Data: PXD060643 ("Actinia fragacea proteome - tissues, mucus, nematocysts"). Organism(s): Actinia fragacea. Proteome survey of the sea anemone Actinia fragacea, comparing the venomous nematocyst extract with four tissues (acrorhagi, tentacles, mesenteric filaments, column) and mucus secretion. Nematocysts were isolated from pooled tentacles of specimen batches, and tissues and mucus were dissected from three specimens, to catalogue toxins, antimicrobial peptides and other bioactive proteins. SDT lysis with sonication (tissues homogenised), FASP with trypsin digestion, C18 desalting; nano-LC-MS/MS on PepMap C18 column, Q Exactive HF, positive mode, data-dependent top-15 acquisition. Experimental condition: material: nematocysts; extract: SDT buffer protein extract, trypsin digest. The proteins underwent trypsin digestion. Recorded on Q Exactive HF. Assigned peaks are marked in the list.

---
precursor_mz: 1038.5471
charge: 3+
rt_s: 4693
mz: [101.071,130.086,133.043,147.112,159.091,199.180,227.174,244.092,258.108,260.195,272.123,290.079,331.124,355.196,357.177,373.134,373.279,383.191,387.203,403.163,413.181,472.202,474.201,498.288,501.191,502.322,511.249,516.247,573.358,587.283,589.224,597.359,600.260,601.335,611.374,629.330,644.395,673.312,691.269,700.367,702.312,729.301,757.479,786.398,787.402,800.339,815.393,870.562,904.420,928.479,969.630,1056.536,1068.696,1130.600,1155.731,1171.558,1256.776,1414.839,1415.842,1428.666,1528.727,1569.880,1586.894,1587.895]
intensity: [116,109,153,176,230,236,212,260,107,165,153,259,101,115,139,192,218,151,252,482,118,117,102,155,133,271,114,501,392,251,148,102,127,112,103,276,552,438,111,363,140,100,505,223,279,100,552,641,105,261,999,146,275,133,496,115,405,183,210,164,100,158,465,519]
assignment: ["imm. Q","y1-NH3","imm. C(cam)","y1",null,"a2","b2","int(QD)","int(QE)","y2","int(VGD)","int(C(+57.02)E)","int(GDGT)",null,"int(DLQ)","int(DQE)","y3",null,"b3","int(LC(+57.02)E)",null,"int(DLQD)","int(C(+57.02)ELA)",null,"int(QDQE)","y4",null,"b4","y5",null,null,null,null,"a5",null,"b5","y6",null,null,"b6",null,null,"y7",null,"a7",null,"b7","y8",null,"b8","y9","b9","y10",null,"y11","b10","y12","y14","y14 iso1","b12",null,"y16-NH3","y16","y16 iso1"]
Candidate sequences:
1) ILC(+57.02)ELADLQDQEVGDGTTSVVILAAELLK - 99%
Monoisotopic mass: 3112.6213 Da
Error: -0.6 ppm
Backbone bonds with an ion: 24 of 28
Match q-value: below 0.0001
Source protein: T-complex protein 1 subunit alpha (LOC116288248, A0A6P8H3E5)
Neutral mass: 3112.619 Da
Order not fixed by the main ion series: Q11-E12, G14-D15, G16-T17